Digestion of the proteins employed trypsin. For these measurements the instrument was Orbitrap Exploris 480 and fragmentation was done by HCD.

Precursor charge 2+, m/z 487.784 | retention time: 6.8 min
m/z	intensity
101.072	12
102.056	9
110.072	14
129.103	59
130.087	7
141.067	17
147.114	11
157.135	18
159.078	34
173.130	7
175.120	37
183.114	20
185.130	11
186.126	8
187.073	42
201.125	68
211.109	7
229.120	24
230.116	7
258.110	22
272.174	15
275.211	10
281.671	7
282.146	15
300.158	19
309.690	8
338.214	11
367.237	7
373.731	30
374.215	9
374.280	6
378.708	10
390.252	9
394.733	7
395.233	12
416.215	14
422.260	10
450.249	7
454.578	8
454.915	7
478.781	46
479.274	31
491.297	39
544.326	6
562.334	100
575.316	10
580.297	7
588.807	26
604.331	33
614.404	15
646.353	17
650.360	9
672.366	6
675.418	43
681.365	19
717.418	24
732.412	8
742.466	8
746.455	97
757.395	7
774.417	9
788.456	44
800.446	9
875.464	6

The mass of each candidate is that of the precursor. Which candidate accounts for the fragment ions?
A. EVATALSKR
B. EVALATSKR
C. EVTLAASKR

Option B: EVALATSKR. Tally of matched b and y ions: 10 for A, 13 for B and 7 for C.

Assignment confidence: 90%
Assigned peaks:
175.120  y(1)
390.252  y(3)
491.297  y(4)
562.334  y(5)
281.671  y(5)^2+
675.418  y(6)
338.214  y(6)^2+
746.455  y(7)
373.731  y(7)^2+
229.120  b(2)
300.158  b(3)
672.366  b(7)
800.446  b(8)
544.326  y(5)-H2O
211.109  b(2)-H2O
282.146  b(3)-H2O
395.233  b(4)-H2O
102.056  a(1)
201.125  a(2)
478.781  prec-H2O^2+
479.274  prec-NH3^2+
157.135  internal AL-CO
185.130  internal AL